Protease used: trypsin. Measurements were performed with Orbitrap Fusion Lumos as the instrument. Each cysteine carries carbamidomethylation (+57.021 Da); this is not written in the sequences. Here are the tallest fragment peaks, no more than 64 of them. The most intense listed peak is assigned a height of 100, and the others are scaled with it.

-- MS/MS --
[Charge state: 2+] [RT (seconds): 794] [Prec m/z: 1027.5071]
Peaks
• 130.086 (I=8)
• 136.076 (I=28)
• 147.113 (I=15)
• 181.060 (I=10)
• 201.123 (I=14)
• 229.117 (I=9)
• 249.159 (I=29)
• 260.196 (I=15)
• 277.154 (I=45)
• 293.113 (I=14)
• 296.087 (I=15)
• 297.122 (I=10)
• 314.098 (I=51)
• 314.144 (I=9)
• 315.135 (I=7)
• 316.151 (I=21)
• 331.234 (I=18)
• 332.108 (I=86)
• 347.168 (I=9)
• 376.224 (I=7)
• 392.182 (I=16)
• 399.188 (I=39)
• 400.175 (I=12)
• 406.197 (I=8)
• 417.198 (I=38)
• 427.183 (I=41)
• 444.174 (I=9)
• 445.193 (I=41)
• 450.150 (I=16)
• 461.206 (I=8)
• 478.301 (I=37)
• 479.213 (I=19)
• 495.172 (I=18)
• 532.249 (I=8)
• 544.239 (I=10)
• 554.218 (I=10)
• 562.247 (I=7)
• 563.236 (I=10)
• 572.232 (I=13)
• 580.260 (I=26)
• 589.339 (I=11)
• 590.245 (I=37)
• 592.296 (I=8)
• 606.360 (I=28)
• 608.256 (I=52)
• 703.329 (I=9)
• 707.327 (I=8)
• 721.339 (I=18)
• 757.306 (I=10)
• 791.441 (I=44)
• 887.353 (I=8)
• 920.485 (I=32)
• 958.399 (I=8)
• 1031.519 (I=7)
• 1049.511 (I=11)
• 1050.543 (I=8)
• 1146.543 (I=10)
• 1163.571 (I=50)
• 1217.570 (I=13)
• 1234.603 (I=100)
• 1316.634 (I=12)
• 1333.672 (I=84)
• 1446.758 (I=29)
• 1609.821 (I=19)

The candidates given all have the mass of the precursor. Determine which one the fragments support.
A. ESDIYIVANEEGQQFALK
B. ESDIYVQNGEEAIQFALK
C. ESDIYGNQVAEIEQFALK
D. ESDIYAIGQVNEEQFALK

Choose A, ESDIYIVANEEGQQFALK. Matching the b and y ions to the spectrum gives 16 for A, 11 for B, 10 for C and 10 for D.

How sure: near certain
Matched peaks:
y11	1234.603
b3	332.108
y12	1333.672
b5	608.256
b3-H2O	314.098
y10	1163.571
IY internal	277.154
y7	791.441
b4	445.193
b4-H2O	427.183
a4	417.198
b5-H2O	590.245
y4	478.301
y8	920.485
IY-CO internal	249.159
y13	1446.758
y5	606.360
imm. Y	136.076
a5	580.260
SDI internal	316.151
y14	1609.821
SDIY internal	479.213
y3	331.234
b6	721.339
DIY internal	392.182
y2	260.196
y1	147.113
DI-CO internal	201.123
y11-NH3	1217.570
y5-NH3	589.339
y10-NH3	1146.543
b6-H2O	703.329
DI internal	229.117
ANEE internal	444.174
QFA internal	347.168
GQQ internal	314.144
y1-NH3	130.086
YIV internal	376.224
y9-H2O	1031.519